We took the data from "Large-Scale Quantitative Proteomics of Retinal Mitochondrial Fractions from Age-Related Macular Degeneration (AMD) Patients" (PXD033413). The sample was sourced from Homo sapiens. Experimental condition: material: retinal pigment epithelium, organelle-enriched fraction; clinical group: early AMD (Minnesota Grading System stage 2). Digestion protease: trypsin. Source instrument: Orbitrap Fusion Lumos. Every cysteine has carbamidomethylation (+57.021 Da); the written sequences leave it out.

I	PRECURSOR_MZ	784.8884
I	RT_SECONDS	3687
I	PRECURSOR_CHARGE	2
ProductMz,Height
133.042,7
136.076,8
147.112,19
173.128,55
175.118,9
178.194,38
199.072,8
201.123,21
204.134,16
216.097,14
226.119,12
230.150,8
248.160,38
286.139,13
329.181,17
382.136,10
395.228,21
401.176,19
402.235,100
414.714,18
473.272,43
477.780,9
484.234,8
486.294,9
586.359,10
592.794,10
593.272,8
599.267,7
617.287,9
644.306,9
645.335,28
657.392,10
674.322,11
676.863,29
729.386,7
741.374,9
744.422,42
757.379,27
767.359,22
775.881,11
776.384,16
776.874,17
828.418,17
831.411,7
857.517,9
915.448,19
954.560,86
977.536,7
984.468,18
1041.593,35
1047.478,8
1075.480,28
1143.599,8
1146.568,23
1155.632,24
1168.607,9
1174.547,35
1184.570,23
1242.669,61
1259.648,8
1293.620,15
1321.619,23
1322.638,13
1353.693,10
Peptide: REDVSGIASCVFTK
Conf.: 0.99
Mods: only the fixed ones | Precursor error: -2.7 ppm | Explained intensity: 28% | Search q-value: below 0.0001 | Protein: LLGL scribble cell polarity complex component 2 (LLGL2, Q6P1M3) | Species: Homo sapiens | Measured neutral mass: 1567.762 Da | Stretches of unproven order: R1-D3, V4-G6
Fragment matches: 133.042 C(cam) immonium, 147.112 y1, 230.150 y2-H2O, 248.160 y2, 329.181 SGIA internal, 395.228 y3, 401.176 b3, 414.714 b8²⁺, 644.306 b6, 729.386 a7, 757.379 b7, 775.881 precursor-H2O²⁺, 776.384 precursor-NH3²⁺, 828.418 b8, 915.448 b9, 1075.480 b10, 1168.607 y11, 1174.547 b11, 1293.620 a12, 1321.619 b12